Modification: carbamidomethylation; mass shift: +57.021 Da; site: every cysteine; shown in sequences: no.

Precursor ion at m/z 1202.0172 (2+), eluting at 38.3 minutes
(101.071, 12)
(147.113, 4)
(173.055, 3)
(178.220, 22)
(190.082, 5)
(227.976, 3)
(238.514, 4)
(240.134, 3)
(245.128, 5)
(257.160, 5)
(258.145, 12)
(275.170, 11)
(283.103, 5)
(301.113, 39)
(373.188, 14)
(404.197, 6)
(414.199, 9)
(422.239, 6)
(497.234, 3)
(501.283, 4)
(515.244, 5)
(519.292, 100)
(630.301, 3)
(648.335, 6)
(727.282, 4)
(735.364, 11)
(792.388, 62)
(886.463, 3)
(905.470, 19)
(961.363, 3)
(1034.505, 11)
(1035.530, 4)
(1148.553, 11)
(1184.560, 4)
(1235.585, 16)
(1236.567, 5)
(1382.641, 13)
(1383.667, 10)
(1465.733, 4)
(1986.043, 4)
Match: DGQLTDDEM(+15.99)FSNEIGSEPFQK, 99%
PTMs: oxidation on M9
Molecular formula: C101H151N25O41S
Precursor mass error: -0.9 ppm
Intensity explained: 85%
Measured neutral mass: 2402.020 Da
Residues the ladder does not order: D1-G2, D6-M9
Annotation: [(101.071, "immonium Q"), (147.113, "y1"), (173.055, "b2"), (245.128, "PF internal"), (257.160, "y2-18"), (258.145, "y2-17"), (275.170, "y2"), (283.103, "b3-18"), (301.113, "b3"), (373.188, "PFQ internal"), (414.199, "b4"), (422.239, "y3"), (497.234, "b5-18"), (501.283, "y4-18"), (515.244, "b5"), (519.292, "y4"), (648.335, "y5"), (727.282, "b7-18"), (735.364, "y6"), (792.388, "y7"), (905.470, "y8"), (1034.505, "y9"), (1148.553, "y10"), (1235.585, "y11"), (1382.641, "y12"), (1383.667, "y12 isotope")]

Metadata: Tandem mass spectra were obtained on Orbitrap Fusion ETD by means of HCD fragmentation. The peptides are synthetic standards.